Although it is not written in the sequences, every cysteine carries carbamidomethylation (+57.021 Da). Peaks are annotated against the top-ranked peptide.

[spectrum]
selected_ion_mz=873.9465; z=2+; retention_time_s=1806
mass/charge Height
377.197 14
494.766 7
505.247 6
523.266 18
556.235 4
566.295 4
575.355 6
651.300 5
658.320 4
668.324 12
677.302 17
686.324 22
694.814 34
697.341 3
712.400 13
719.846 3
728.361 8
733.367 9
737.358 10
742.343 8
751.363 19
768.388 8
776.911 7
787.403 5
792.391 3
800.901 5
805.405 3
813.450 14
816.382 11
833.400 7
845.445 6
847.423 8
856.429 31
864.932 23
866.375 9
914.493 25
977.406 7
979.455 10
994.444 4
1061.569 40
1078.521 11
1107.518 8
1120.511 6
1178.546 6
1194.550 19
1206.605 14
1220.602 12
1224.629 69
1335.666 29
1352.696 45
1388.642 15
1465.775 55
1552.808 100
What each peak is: 377.197 [b_4-H2O] | 505.247 [b_5-H2O] | 523.266 [b_5] | 668.324 [b_6-H2O] | 686.324 [b_6] | 694.814 [b_12²⁺] | 712.400 [y_6] | 742.343 [b_13-H2O²⁺] | 751.363 [b_13²⁺] | 768.388 [y_13-NH3²⁺] | 776.911 [y_13²⁺] | 792.391 [b_14-NH3²⁺] | 800.901 [b_14²⁺] | 805.405 [a_7] | 813.450 [y_7] | 816.382 [b_7-NH3] | 833.400 [b_7] | 845.445 [y_14²⁺] | 864.932 [p-H2O²⁺] | 914.493 [y_8] | 1061.569 [y_9] | 1206.605 [y_10-H2O] | 1224.629 [y_10] | 1335.666 [y_11-NH3] | 1352.696 [y_11] | 1388.642 [b_12] | 1465.775 [y_12] | 1552.808 [y_13]
Proposed sequence: GHSLQYFTTHTDLVK
Confidence: 99%
Modified residues: none | Elemental formula: C79H119N21O24 | Monoisotopic mass: 1745.8737 Da | Cleavages seen: 12 of 14 | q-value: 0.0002 | Observed mass: 1745.878 Da | Order not fixed by the main ion series: H10-D12

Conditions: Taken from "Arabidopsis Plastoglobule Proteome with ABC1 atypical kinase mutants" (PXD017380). Taxon: Arabidopsis thaliana. Conditions of this sample: strain: Col-0; time: 2.5 weeks growth; medium: soil, 16 hour photoperiod. The sample was digested using trypsin. Mass spectrometer: Q Exactive.